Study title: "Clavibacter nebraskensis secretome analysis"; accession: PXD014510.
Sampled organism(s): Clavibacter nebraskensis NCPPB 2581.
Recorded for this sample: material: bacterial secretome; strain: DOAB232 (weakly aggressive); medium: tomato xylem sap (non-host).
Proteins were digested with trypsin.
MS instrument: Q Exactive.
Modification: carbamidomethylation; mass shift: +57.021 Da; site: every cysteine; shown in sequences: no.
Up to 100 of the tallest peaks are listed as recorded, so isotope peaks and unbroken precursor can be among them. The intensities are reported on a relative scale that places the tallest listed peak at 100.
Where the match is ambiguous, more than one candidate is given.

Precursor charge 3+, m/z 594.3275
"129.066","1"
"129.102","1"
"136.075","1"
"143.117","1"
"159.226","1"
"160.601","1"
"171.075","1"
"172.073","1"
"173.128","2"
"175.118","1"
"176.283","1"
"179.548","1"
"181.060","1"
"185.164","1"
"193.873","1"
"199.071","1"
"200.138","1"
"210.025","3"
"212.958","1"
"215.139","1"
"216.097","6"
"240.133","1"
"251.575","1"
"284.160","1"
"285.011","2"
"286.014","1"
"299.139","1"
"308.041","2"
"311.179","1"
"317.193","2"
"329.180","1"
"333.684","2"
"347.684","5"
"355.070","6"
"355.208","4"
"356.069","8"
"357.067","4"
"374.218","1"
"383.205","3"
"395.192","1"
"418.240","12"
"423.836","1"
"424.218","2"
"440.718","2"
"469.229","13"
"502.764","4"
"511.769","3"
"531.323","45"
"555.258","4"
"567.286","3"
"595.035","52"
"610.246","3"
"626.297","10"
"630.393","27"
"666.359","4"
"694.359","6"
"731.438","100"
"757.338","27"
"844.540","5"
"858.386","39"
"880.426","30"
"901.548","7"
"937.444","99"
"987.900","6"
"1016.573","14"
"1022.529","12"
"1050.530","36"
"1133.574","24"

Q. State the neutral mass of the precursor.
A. By the relation M = (m/z − 1.00728) × 3, M is 1779.961 Da.

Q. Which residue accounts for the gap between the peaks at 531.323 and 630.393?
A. Gap of 99.070 observed, consistent with residue mass 99.068 for valine (V).

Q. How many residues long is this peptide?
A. Residues: 18.

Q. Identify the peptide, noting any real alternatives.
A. PTRPGNAADGITVITAAR (prob. 99%)

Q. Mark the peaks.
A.
- internal-GN, 172.073
- y1, 175.118
- internal-IT, 215.139
- y3, 317.193
- b7^2, 347.684
- b3, 355.208
- b8^2, 383.205
- y4, 418.240
- b9^2, 440.718
- b10^2, 469.229
- y5, 531.323
- b12-18^2, 567.286
- y6, 630.393
- b7, 694.359
- y7, 731.438
- b9, 880.426
- y9, 901.548
- b10, 937.444
- y10, 1016.573
- b11, 1050.530
- b12-18, 1133.574

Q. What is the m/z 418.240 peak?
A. The m/z 418.240 peak is y4, meaning the last 4 residues (TAAR), charge 1+.

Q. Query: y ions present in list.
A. y1, y3, y4, y5, y6, y7, y9 and y10.

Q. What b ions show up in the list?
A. b3, b7, b8, b9, b10 and b11.

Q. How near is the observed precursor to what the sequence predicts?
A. Against the calculated m/z of 594.3270, the error is +0.9 ppm.